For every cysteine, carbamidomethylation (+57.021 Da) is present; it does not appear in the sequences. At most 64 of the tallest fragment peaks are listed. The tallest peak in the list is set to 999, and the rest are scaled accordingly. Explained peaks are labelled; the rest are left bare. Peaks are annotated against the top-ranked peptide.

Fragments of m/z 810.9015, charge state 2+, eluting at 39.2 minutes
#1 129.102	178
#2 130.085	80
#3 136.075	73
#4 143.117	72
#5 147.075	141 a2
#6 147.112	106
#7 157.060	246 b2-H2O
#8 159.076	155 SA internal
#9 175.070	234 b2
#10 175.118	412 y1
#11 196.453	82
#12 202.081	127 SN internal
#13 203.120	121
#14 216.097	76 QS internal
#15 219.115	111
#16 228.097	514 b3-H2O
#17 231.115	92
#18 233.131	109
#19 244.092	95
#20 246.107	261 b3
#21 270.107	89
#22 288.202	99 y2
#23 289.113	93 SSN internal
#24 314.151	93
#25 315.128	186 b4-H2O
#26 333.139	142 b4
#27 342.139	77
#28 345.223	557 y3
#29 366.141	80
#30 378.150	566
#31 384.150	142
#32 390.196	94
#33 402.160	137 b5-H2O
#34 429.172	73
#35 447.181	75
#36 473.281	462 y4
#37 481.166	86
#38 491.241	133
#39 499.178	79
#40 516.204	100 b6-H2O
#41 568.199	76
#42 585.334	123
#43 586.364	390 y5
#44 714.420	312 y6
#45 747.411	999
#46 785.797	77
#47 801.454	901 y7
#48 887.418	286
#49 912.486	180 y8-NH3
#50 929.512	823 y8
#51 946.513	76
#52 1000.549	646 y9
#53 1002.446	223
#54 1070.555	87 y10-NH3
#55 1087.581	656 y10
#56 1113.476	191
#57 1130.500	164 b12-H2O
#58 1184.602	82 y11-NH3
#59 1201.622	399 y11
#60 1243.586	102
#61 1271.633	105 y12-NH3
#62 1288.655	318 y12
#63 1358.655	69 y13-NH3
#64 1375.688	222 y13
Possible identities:
* SSASSNSAQSQLQGLR - very strong, 99%
Modified residues: none
Molecular formula: C63H109N23O27
Precursor error: +1.3 ppm
Share of listed intensity explained: 66%
Bonds covered: 14 of 15
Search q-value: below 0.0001
Protein: Translocated promoter region, nuclear basket protein (TPR, A0A671VJL2)
Location: 1347-1362
Species: Sparus aurata

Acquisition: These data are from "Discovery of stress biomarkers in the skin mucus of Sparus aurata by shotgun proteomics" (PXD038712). In terms of species, the sample is from Sparus aurata. Recorded for this sample: material: skin mucus; treatment: hypoxia. The peptides result from digestion with trypsin. Instrument | Q Exactive.